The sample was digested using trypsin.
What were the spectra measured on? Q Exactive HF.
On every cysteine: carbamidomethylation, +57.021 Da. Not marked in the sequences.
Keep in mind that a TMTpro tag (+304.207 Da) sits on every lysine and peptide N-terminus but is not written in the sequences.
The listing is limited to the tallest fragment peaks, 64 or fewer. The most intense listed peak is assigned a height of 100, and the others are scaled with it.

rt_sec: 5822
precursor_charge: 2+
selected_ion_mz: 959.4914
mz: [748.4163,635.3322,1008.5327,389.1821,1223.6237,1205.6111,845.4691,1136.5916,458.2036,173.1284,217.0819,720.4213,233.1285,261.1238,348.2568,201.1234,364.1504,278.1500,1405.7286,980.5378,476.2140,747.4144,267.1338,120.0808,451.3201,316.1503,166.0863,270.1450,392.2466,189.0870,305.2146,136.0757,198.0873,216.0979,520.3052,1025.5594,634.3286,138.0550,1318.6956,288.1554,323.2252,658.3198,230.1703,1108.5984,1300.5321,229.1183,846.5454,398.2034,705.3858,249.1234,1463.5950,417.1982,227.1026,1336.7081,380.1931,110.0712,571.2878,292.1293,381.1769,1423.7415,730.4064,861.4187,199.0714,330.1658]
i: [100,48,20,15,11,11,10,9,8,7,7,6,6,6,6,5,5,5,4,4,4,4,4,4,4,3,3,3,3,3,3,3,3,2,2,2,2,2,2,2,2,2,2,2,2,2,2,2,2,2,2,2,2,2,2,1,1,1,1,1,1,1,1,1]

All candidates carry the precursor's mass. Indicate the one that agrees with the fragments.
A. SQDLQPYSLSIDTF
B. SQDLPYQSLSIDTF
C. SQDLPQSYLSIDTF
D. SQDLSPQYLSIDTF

Answer: B, SQDLPYQSLSIDTF.

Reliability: confident
Ion assignments:
m/z 166.0863: y1 +F
m/z 267.1338: y2 +T
m/z 392.2466: b1 +S
m/z 520.3052: b2 +Q
m/z 635.3322: b3 +D
m/z 748.4163: b4 +L
m/z 845.4691: b5 +P
m/z 1008.5327: b6 +Y
m/z 1136.5916: b7 +Q
m/z 1223.6237: b8 +S
m/z 1336.7081: b9 +L
m/z 1423.7415: b10 +S
m/z 249.1234: y2-H2O
m/z 364.1504: y3-H2O
m/z 730.4064: b4-H2O
m/z 1205.6111: b8-H2O
m/z 1318.6956: b9-H2O
m/z 1405.7286: b10-H2O
m/z 720.4213: a4
m/z 980.5378: a6
m/z 1108.5984: a7
m/z 173.1284: internal SL-CO
m/z 189.0870: internal DT-CO
m/z 198.0873: internal QS-H2O
m/z 199.0714: internal DT-H2O
m/z 201.1234: internal SL
m/z 216.0979: internal QS
m/z 217.0819: internal DT
m/z 229.1183: internal DL
m/z 233.1285: internal PY-CO
m/z 261.1238: internal PY
m/z 270.1450: internal SLS-H2O
m/z 288.1554: internal SLS
m/z 292.1293: internal YQ
m/z 316.1503: internal SID
m/z 330.1658: internal IDT
m/z 389.1821: internal PYQ
m/z 417.1982: internal SIDT
m/z 476.2140: internal PYQS
m/z 120.0808: imm. F
m/z 136.0757: imm. Y
m/z 305.2146: whole tag